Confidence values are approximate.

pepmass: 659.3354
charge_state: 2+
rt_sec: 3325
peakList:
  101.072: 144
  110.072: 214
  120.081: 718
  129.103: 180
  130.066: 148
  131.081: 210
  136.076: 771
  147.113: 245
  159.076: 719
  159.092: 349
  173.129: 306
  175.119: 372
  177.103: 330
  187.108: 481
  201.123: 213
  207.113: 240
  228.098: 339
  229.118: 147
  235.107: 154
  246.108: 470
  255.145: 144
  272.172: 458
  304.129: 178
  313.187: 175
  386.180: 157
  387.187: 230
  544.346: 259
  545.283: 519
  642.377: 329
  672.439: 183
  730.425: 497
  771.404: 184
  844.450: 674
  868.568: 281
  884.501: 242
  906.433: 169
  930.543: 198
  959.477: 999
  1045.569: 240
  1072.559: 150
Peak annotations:
- 175.119: y_1
- 272.172: y_2
- 545.283: y_4
- 844.450: y_6
- 959.477: y_7
- 1072.559: y_8
- 159.076: b_2
- 246.108: b_3
- 255.145: y_2-NH3
- 228.098: b_3-H2O
- 131.081: a_2
- 173.129: int SI-CO
- 201.123: int SI
- 229.118: int ID
- 159.092: immonium W
What it could be:
* TGSIDWLC(cam)LPR [99%]
Mods: carbamidomethylation on C8 | Formula: C58H92N16O17S | Monoisotopic mass: 1316.6547 Da | Precursor error: +1.2 ppm | Matched intensity: 47% | Backbone bonds with an ion: 7 of 10 | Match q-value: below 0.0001 | Protein match: Trehalase (FRAAL4527, Q0RH64) | Species: Frankia alni | Neutral mass: 1316.656 Da

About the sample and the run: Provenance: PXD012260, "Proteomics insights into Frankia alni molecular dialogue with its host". Sample from Frankia alni ACN14a. Experimental condition: strain: ACN14a. Peptides were produced with trypsin as the protease. Data acquired on Q Exactive.